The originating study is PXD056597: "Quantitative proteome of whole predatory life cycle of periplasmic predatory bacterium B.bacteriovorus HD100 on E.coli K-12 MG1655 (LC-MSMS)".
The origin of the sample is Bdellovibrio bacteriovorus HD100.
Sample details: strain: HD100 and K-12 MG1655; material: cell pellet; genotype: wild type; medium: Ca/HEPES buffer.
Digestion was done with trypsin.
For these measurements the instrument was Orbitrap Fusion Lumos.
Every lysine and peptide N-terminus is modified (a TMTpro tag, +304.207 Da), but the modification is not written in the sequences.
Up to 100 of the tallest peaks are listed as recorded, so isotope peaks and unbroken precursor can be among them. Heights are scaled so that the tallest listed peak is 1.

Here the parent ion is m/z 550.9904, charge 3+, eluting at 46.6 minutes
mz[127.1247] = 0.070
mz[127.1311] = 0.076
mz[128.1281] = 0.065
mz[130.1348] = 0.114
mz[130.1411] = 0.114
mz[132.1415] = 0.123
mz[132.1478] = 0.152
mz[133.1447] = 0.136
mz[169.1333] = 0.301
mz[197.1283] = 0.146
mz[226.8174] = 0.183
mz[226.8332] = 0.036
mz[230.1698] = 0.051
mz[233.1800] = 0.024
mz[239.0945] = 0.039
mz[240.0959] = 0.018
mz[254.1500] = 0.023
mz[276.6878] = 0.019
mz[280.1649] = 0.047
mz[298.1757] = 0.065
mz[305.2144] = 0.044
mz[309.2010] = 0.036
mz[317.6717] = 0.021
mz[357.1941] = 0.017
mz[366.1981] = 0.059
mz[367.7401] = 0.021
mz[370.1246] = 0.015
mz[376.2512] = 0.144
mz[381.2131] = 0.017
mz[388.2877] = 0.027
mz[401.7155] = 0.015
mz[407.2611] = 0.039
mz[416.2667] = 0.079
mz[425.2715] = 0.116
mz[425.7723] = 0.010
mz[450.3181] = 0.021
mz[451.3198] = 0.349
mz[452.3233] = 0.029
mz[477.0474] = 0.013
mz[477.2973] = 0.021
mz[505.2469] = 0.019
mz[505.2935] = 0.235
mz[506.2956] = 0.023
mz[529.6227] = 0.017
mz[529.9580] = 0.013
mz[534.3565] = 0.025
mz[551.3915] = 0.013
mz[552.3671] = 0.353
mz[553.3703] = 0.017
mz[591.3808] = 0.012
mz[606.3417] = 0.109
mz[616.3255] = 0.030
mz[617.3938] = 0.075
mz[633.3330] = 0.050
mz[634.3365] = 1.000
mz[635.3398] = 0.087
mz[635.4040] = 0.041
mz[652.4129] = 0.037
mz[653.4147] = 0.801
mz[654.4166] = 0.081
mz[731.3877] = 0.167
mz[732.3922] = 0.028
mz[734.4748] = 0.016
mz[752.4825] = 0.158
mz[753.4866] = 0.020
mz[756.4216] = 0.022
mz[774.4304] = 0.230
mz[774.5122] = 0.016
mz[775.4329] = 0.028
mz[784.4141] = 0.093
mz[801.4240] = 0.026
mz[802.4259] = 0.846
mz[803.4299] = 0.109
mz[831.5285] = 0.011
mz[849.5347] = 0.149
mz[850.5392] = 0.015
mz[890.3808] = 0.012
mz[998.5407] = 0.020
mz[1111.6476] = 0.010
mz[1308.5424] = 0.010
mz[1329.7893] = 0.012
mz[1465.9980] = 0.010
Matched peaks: 127.1247 tag reporter, 127.1311 tag reporter, 128.1281 tag reporter, 130.1348 tag reporter, 130.1411 tag reporter, 132.1415 tag reporter, 132.1478 tag reporter, 133.1447 tag reporter, 169.1333 int(PV-CO), 197.1283 int(PV), 276.6878 y2++, 280.1649 int(PVT-H2O), 298.1757 int(PVT), 305.2144 tag ion, 367.7401 y4-H2O++, 376.2512 b1, 416.2667 y5-H2O++, 425.2715 y5++, 425.7723 y5++ iso1, 451.3198 y1, 452.3233 y1 iso1, 477.2973 a2, 505.2935 b2, 506.2956 b2 iso1, 534.3565 y2-H2O, 606.3417 a3, 616.3255 b3-H2O, 634.3365 b3, 635.3398 b3 iso1, 635.4040 y3-H2O, 653.4147 y3, 654.4166 y3 iso1, 731.3877 b4, 732.3922 b4 iso1, 734.4748 y4-H2O, 752.4825 y4, 753.4866 y4 iso1, 774.4304 a5, 775.4329 a5 iso1, 784.4141 b5-H2O, 802.4259 b5, 803.4299 b5 iso1, 831.5285 y5-H2O, 849.5347 y5, 850.5392 y5 iso1, 998.5407 b7
Assignment: AEEPAPVTTK (secure)
Mods: only the fixed ones
Molecular formula: C61[13C]14H125N13[15N]4O23
Intensity explained: 83%
Observed mass: 1649.949 Da
Stretches of unproven order: none